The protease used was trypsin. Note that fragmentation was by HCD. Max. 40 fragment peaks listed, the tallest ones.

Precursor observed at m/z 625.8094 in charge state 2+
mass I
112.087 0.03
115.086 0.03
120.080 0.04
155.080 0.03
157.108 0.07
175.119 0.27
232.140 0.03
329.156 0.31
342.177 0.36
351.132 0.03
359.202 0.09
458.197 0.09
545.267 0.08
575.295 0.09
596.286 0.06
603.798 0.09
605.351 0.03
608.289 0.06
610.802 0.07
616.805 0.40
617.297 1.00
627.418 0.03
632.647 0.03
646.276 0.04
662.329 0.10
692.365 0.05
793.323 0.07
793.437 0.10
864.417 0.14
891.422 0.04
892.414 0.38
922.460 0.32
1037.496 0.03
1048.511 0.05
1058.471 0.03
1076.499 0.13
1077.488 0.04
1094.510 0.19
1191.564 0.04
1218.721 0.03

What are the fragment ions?
  112.087 Imm-R-NH3
  120.080 Imm-F
  157.108 y1-H2O
  175.119 y1
  329.156 b3
  342.177 y3-NH3
  359.202 y3
  458.197 b4
  616.805 parent-H2O++
  617.297 parent-NH3++
  646.276 b6
  692.365 y6
  864.417 a8
  892.414 b8
  922.460 y8
  1037.496 y9
  1076.499 b10
  1077.488 y10-NH3
  1094.510 y10

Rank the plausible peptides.
RGN(deam)ETSFVPSR (secure, 99%)

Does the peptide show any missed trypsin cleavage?
It contains 1, located after R1.

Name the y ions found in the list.
y1, y3, y6, y8, y9 and y10.